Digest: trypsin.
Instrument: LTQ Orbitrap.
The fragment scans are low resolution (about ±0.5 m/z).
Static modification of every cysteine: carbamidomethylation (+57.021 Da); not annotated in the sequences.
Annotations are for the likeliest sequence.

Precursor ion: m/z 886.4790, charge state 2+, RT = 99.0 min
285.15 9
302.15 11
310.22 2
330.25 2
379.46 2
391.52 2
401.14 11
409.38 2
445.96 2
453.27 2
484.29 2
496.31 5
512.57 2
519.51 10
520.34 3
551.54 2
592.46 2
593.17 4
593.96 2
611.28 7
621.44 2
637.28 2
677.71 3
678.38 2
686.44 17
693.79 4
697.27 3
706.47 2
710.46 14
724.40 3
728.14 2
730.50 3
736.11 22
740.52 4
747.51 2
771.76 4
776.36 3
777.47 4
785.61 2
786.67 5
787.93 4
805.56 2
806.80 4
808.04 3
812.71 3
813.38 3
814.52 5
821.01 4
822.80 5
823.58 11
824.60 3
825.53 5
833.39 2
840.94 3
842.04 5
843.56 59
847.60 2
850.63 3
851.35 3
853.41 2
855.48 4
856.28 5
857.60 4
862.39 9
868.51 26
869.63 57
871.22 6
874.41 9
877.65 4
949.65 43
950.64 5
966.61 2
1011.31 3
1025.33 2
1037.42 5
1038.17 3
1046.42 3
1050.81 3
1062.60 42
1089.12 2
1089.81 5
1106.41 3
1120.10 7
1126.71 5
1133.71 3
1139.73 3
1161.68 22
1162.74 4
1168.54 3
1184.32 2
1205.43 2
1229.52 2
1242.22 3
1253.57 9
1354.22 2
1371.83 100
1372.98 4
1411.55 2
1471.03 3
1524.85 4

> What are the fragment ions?
519.51 (y5) | 747.51 (y7) | 862.39 (y8) | 949.65 (y9) | 1062.60 (y10) | 1161.68 (y11) | 1371.83 (y13) | 686.44 (y13^2+) | 736.11 (y14^2+) | 302.15 (b2) | 401.14 (b3) | 611.28 (b5) | 710.46 (b6) | 823.58 (b7) | 1253.57 (b11) | 1524.85 (b14) | 730.50 (y7-NH3) | 285.15 (b2-NH3) | 805.56 (b7-H2O) | 520.34 (y5 iso1) | 824.60 (b7 iso1) | 950.64 (y9 iso1) | 1162.74 (y11 iso1) | 1372.98 (y13 iso1)

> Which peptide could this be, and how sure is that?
{"WDVPIVISDIDGTITK": 0.99}

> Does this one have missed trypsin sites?
No missed cleavages.

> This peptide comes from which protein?
Phosphatidic acid phosphohydrolase 1 (PAH1, P32567), residues 390 to 405.

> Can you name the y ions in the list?
y5, y7, y8, y9, y10, y11, y13 and y14.

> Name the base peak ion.
Ion: y13. m/z: 1371.83. Corresponds to the last 13 residues (PIVISDIDGTITK), charge 1+.